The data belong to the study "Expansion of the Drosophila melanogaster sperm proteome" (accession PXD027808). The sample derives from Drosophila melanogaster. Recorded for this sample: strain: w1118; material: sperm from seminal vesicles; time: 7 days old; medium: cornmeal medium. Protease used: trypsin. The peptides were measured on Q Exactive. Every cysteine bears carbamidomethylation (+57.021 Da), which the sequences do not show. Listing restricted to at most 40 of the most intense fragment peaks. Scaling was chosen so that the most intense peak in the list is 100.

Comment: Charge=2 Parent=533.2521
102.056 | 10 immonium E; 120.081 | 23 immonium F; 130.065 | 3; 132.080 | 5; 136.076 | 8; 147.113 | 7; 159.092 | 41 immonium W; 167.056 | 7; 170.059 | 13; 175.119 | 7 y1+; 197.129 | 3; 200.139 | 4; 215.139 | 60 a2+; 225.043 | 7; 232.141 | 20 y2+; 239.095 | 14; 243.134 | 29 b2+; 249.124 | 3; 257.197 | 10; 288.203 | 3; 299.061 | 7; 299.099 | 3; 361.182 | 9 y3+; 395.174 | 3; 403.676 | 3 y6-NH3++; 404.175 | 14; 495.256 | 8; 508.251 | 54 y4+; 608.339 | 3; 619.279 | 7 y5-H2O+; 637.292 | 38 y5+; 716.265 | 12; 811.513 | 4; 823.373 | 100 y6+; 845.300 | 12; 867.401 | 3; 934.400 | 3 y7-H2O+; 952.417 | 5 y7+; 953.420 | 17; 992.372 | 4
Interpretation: LEWEFEGR (99%)
Modified residues: none
Calculated monoisotopic mass: 1064.4927 Da
Mass error: -2.9 ppm
Intensity explained: 70%
Stretches of unproven order: none